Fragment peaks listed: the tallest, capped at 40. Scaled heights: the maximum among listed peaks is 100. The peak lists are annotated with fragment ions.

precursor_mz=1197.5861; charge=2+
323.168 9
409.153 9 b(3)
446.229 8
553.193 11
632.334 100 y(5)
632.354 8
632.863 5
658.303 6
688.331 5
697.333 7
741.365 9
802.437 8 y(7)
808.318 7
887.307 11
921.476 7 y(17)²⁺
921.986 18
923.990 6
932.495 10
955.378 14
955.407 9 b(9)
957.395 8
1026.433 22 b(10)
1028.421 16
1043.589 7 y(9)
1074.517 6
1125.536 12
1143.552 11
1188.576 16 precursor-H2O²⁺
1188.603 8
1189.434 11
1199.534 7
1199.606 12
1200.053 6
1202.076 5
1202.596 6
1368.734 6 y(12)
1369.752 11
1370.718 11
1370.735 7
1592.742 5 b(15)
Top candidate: TFC(+57.02)GSPAYAAPEVLQGIPYQPK - fairly confident, 90%
Mods: carbamidomethylation on C3 | Chemical formula: C110H164N26O32S | Theoretical neutral mass: 2393.1726 Da | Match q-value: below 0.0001 | Observed mass: 2393.158 Da

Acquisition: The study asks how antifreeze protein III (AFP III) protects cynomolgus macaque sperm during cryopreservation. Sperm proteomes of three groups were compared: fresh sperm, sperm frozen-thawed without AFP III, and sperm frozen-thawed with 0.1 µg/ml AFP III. Digestion protease: trypsin. The peptides were measured on timsTOF Pro.